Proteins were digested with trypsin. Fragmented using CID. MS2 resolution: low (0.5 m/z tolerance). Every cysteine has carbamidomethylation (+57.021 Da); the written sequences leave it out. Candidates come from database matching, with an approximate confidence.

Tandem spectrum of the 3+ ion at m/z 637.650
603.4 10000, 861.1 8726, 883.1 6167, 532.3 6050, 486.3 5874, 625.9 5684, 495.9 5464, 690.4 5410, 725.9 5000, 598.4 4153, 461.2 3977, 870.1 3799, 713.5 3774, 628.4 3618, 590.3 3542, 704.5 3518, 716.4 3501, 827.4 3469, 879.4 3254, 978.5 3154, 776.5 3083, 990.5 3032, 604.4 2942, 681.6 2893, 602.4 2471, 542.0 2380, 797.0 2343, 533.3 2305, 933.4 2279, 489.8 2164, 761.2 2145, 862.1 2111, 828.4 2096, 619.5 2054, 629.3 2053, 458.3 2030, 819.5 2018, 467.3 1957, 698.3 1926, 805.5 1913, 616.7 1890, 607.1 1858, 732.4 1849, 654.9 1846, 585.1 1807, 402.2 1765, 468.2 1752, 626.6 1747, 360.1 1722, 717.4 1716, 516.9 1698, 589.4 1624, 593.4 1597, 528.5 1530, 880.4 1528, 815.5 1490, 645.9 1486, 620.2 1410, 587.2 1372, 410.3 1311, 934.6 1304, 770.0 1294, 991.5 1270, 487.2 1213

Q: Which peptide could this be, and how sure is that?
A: TAEALTEYVNSEAATNVK
Estimated probability: 99%
Not ruled out: n/a

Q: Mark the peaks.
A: 360.1 = y3, 410.3 = y8 2+, 458.3 = a5 or y9-H2O 2+, 461.2 = y4, 467.3 = y9 2+, 486.3 = b5, 487.2 = b5 13C, 489.8 = b9 2+, 516.9 = y10 2+, 532.3 = y5, 533.3 = y5 13C, 587.2 = b6, 590.3 = b11 2+, 598.4 = y11 2+, 603.4 = y6, 604.4 = y6 13C, 645.9 = b12-H2O 2+, 654.9 = b12 2+, 690.4 = b13 2+, 713.5 = y13 2+, 716.4 = b7, 717.4 = b7 13C, 725.9 = b14 2+, 732.4 = y7, 770.0 = y14 2+, 776.5 = b15 2+, 805.5 = y15 2+, 819.5 = y8, 870.1 = y16 2+, 879.4 = b8, 880.4 = b8 13C, 883.1 = b17 2+, 933.4 = y9, 934.6 = y9 13C, 978.5 = b9

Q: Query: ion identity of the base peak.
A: The identity of the m/z 603.4 peak is y6: the last 6 residues (AATNVK), charge 1+.

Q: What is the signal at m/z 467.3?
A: The ion observed at m/z 467.3 is y9 2+. It represents the last 9 residues (NSEAATNVK), charge 2+.

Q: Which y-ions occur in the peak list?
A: y3, y4, y5, y6, y7, y8, y9, y10, y11, y13, y14, y15 and y16.

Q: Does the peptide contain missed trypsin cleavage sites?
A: Missed cleavages: none.